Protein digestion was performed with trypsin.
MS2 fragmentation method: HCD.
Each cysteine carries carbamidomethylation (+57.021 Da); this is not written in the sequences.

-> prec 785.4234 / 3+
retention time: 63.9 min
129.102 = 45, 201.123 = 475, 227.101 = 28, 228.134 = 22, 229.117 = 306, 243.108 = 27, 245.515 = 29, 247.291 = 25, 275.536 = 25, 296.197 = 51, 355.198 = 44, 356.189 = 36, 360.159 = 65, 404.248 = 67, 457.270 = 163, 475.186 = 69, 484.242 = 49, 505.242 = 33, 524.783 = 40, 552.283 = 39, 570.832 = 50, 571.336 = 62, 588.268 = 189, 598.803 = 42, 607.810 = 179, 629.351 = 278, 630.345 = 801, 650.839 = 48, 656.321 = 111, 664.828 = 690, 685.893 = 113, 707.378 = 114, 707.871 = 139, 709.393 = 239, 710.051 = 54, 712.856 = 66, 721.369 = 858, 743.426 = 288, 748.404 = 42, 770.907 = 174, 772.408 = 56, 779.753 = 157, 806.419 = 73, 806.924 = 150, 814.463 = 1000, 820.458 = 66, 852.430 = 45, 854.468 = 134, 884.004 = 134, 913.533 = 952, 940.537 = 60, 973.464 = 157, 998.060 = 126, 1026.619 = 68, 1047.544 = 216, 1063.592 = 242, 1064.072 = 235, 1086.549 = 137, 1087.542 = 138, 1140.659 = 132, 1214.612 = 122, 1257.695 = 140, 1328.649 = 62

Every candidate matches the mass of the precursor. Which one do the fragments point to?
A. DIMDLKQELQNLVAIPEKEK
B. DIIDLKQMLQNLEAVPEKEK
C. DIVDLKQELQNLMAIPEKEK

A: DIMDLKQELQNLVAIPEKEK. b and y ions matched: 26 for A, 4 for B and 10 for C.

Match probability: 0.99
Assigned peaks: y7 814.463 | y8 913.533 | b12^2 721.369 | y5 630.345 | b11^2 664.828 | a2 201.123 | b2 229.117 | y6 743.426 | y18^2 1063.592 | b5 588.268 | b10^2 607.810 | b13^2 770.907 | y8^2 457.270 | precursor-17^3 779.753 | b8 973.464 | b9 1086.549 | y15^2 884.004 | y10 1140.659 | y17^2 998.060 | b10 1214.612 | b11-17^2 656.321 | b14^2 806.419 | b4 475.186 | y9 1026.619 | y3 404.248 | b12-17^2 712.856 | b3 360.159 | y10^2 13C 571.336 | b11 1328.649 | y16^2 940.537 | y10^2 570.832 | internal-PEKE 484.242 | y1-18 129.102 | internal-PEK 355.198 | b10-18^2 598.803 | internal-LQN 356.189 | internal-PE 227.101 | internal-QN 243.108 | internal-NL 228.134